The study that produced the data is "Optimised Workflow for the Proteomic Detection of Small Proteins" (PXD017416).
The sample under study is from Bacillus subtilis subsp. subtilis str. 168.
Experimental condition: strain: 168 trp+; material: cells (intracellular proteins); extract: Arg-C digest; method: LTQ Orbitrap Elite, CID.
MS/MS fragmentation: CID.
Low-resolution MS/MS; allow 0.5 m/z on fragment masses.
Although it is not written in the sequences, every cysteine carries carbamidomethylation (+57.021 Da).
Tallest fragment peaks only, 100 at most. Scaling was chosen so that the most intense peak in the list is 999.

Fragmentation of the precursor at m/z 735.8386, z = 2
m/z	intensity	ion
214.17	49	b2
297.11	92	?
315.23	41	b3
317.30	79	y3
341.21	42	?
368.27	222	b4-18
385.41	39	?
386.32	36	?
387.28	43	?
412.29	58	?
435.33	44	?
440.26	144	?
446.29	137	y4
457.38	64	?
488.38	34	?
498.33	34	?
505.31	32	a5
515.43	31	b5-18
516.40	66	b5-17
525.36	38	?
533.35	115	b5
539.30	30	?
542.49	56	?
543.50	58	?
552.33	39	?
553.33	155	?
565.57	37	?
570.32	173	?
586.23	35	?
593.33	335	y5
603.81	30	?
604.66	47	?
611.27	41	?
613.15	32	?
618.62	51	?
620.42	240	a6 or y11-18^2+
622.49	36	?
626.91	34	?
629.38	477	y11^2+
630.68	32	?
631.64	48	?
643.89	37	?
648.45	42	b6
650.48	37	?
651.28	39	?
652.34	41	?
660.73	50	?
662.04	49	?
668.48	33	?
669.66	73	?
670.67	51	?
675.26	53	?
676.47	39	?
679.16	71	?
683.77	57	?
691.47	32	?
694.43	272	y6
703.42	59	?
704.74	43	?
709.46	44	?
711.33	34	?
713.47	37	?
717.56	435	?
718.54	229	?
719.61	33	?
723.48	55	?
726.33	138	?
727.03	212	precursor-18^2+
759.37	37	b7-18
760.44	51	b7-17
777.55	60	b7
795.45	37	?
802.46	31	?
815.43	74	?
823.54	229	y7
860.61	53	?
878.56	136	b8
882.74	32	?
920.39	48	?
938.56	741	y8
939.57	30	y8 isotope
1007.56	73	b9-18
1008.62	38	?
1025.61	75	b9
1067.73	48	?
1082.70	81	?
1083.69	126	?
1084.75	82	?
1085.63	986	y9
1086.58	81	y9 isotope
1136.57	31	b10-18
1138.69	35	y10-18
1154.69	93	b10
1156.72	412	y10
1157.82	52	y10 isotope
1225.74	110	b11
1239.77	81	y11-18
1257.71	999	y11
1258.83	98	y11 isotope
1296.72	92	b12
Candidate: NVTAFDETFEAAR
P(correct): 99%
PTMs: none
Formula: C64H95N17O23
Precursor mass error: -10.9 ppm
Share of listed intensity explained: 63%
Backbone bonds with an ion: 11 of 12
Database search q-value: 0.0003
Source protein: Phosphoribosylamine--glycine ligase (purD, P12039)
Protein's organism: Bacillus subtilis
Measured neutral mass: 1469.663 Da
Order not shown by the fragments: N1-V2